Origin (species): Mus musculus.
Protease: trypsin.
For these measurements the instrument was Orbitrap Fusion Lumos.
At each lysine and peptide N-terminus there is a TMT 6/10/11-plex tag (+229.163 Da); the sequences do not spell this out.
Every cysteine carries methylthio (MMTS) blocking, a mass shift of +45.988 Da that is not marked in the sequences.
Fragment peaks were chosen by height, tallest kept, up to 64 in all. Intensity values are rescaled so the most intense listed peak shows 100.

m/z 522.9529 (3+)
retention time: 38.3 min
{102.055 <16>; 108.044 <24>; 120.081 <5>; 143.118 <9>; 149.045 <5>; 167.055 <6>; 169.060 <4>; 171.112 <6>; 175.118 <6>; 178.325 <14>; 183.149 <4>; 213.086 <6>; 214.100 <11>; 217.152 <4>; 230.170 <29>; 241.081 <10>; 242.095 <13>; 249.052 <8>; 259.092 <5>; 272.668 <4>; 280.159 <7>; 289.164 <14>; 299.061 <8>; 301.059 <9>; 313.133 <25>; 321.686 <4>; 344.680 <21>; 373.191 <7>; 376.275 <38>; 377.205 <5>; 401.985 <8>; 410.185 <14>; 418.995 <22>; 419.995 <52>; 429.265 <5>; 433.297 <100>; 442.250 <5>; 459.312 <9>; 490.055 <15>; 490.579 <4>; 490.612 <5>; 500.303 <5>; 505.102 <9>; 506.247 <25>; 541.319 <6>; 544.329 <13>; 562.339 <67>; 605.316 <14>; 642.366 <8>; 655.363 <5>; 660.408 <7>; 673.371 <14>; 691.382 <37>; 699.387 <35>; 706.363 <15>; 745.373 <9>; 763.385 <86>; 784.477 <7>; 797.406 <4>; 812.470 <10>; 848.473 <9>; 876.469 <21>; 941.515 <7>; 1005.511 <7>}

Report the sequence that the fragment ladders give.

The neutral mass of the precursor (m/z 522.9529, 3+) is 1565.837 Da.

The y ladder begins at 19.018 (water plus a proton) and is read from the C-terminus:
y1 376.275: +357.257 = K(+229.16)
y2 433.297: +57.022 = G
y3 562.339: +129.042 = E
y4 691.382: +129.043 = E
Going from the last y ion to the whole peptide (MH+): 875.46 = an unread stretch

Reading from the N-terminal end, the b series starts at a proton (1.007):
b1 377.205: +376.198 = M(+15.99) with the terminal +229.16
b2 506.247: +129.042 = E
b3 605.316: +99.069 = V
b4 706.363: +101.047 = T
b5 763.385: +57.022 = G
b6 876.469: +113.084 = L/I
b7 1005.511: +129.042 = E
Gap between the last b ion and the whole peptide (MH+, less water): 543.32 = tentatively K(+229.16) + W, order unknown

The peptide that matches is M[+15.9949]EVTGLEEGK, with a calculated mass of 1565.838 Da. These steps cannot tell L from I.

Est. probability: 0.99
Fragment assignments: 102.06 = imm E, 143.12 = internal GL-CO, 171.11 = internal GL, 217.15 = y2²⁺, 230.17 = tag ion, 241.08 = internal EE-H2O, 259.09 = internal EE, 272.67 = y3-H2O²⁺, 376.28 = y1, 377.21 = b1, 433.30 = y2, 442.25 = b2-CH4SO, 506.25 = b2, 541.32 = b3-CH4SO, 544.33 = y3-H2O, 562.34 = y3, 605.32 = b3, 642.37 = b4-CH4SO, 673.37 = y4-H2O, 691.38 = y4, 699.39 = b5-CH4SO, 706.36 = b4, 745.37 = b5-H2O, 763.39 = b5, 812.47 = b6-CH4SO, 848.47 = a6, 876.47 = b6, 941.52 = b7-CH4SO, 1005.51 = b7